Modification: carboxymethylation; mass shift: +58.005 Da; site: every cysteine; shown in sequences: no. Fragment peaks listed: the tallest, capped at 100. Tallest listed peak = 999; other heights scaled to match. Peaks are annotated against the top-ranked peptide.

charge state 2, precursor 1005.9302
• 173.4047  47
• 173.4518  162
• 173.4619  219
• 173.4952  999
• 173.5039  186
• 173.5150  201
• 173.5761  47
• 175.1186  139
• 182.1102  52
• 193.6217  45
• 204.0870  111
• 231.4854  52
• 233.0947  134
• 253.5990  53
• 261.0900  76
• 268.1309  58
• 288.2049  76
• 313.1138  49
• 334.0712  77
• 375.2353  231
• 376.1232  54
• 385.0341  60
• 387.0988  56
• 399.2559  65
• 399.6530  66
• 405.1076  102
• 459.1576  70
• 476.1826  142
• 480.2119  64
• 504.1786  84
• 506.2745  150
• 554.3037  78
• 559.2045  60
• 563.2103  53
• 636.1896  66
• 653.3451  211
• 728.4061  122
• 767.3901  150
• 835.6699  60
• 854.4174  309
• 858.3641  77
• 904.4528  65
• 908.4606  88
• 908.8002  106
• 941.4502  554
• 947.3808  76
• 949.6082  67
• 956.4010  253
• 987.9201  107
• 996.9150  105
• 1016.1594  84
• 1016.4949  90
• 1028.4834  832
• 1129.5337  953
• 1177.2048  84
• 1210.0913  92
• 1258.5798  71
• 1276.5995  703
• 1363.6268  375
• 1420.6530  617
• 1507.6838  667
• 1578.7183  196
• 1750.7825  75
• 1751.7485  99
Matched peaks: 175.1186: y1 +R, 288.2049: y2 +I, 375.2353: y3 +S, 506.2745: y4 +M, 653.3451: y5 +F, 767.3901: y6 +N, 854.4174: y7 +S, 941.4502: y8 +S, 1028.4834: y9 +S, 1129.5337: y10 +T, 1276.5995: y11 +F, 1363.6268: y12 +S, 1420.6530: y13 +G, 1507.6838: y14 +S, 1578.7183: y15 +A, 1750.7825: y17 +N(+0.98)G, 956.4010: y18++ +C, 261.0900: b2 +VC, 376.1232: b3 +N(+0.98), 504.1786: b5 +GA, 1258.5798: y11-H2O, 947.3808: y18-H2O++, 233.0947: a2, 476.1826: a5, 996.9150: precursor-H2O++, 334.0712: CN(+0.98)G internal, 405.1076: CN(+0.98)GA internal
Peptide call: VCN(+0.98)GASGSFTSSSNFMSIR - 99%
Modifications: deamidation on N3; Formula: C82H127N23O32S2; Theoretical neutral mass: 2009.8459 Da; Bonds covered: 18 of 18; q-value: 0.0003; Neutral mass: 2009.846 Da; Residues the ladder does not order: none

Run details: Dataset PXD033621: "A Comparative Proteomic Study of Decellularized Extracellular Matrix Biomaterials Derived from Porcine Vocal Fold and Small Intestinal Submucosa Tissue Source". Sample species: Sus scrofa. The study compares the proteomes of decellularized extracellular matrix (dECM) biomaterials from two porcine tissue sources. Native vocal fold tissue, vocal fold dECM, and a commercial small intestinal submucosa dECM were each analysed in six runs. Peptides were generated by digestion with trypsin. The mass spectrometer was Orbitrap Fusion.